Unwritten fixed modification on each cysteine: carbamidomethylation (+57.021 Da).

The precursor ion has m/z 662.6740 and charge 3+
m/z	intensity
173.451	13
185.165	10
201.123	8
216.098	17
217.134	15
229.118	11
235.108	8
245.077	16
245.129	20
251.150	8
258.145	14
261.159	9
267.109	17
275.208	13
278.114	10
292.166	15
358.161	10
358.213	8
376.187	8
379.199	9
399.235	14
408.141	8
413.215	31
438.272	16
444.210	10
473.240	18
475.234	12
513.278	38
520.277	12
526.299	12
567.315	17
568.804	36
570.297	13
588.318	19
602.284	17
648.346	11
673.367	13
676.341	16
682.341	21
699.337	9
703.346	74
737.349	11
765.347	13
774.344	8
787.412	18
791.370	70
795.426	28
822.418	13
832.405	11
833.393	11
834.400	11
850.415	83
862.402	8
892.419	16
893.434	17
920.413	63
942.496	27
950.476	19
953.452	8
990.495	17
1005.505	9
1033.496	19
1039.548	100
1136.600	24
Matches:
1. KMSQLDFPPFLDEYKK | firm
Theoretical neutral mass: 1984.9968 Da; Intensity explained: 59%; Cleavages seen: 11 of 15; Organism: Fusobacterium nucleatum; Precursor neutral mass: 1985.000 Da; Residues the ladder does not order: K1-Q4
Marked peaks: 216.10 int(SQ); 217.13 int(FP-CO); 229.12 b4-H2O^2+; 245.08 int(DE); 245.13 int(FP); 261.16 int(FL); 275.21 y2; 292.17 int(YK); 358.16 int(LDE); 358.21 int(PFL); 376.19 int(LDF); 408.14 int(DEY); 438.27 y3; 444.21 int(SQLD); 473.24 int(LDFP); 475.23 b4; 520.28 y8^2+; 567.32 y4; 568.80 y9^2+; 570.30 int(PPFLD); 588.32 b5; 602.28 int(PFLDE); 682.34 y5; 699.34 int(PPFLDE); 703.35 b6; 765.35 int(PFLDEY); 795.43 y6; 822.42 a7; 832.41 b7-H2O; 833.39 b7-NH3; 834.40 b7-NH3 13C; 850.42 b7; 942.50 y7; 1039.55 y8; 1136.60 y9
Likely also present: RLENYDELYNFLHEK/3 at m/z 661.66, with 399.24 b3; 413.22 y3; 513.28 b4; 526.30 y4; 673.37 y5; 676.34 b5; 787.41 y6; 791.37 b6; 920.41 b7; 950.48 y7; 1033.50 b8

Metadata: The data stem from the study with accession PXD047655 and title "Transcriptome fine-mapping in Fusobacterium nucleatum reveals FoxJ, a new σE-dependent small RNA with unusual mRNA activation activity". The sample originates from Fusobacterium nucleatum subsp. nucleatum ATCC 23726. Sample conditions: strain: ATCC 23726; material: cells; genome: NZ_CP028109.1. Proteins were digested with trypsin. Instrument: Orbitrap Fusion; fragmentation: HCD.